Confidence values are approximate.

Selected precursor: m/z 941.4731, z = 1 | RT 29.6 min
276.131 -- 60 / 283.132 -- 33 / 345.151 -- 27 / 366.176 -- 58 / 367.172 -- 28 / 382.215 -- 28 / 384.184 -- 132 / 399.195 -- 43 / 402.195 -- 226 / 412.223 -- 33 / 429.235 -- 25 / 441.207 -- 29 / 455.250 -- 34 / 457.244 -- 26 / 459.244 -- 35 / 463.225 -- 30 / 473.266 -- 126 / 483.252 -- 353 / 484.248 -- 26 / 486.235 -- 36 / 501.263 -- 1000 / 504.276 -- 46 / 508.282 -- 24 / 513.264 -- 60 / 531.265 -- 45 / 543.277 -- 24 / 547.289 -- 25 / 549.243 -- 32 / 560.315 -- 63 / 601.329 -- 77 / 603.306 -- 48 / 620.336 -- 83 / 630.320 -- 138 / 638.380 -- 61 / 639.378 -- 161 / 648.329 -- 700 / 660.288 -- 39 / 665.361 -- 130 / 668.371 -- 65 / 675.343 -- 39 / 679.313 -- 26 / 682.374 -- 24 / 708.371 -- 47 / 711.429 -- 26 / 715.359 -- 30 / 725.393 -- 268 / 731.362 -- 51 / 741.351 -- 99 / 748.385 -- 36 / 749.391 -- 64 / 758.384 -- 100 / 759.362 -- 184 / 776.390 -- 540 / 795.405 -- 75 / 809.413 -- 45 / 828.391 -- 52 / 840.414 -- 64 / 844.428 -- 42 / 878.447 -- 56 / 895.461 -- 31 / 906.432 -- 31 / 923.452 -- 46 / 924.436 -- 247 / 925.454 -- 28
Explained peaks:
| m/z | ion |
|---|---|
| 441.207 | y3 +FQF |
| 668.371 | y5 +KV |
| 725.393 | y6 +G |
| 840.414 | y7 +D |
| 402.195 | b4 |
| 501.263 | b5 +V |
| 648.329 | b6 +F |
| 776.390 | b7 +Q |
| 276.131 | y2-H2O |
| 708.371 | y6-NH3 |
| 384.184 | b4-H2O |
| 483.252 | b5-H2O |
| 630.320 | b6-H2O |
| 758.384 | b7-H2O |
| 759.362 | b7-NH3 |
| 473.266 | a5 |
| 620.336 | a6 |
| 748.385 | a7 |
| 923.452 | prec-H2O |
| 924.436 | prec-NH3 |
| 484.248 | b5-H2O isotope |
| 925.454 | prec-NH3 isotope |
First choice: TDGKVFQF (0.99)
Modifications: none
Chemical formula: C44H64N10O13
Theoretical neutral mass: 940.4654 Da
Explained intensity: 70%
From protein: Large ribosomal subunit protein eL24 (RPL24, P83731)
Position in protein: 24-31
Neutral mass: 940.466 Da
Order not shown by the fragments: none

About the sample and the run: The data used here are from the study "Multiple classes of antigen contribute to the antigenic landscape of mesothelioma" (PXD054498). The sample originates from Homo sapiens. Recorded for this sample: material: pleural effusion cells; clinical group: epithelioid malignant pleural mesothelioma; extract: HLA class I peptides (W6/32 immunoprecipitation). The peptides were not produced by a protease digestion step. Spectra were acquired on Bruker Daltonics timsTOF series.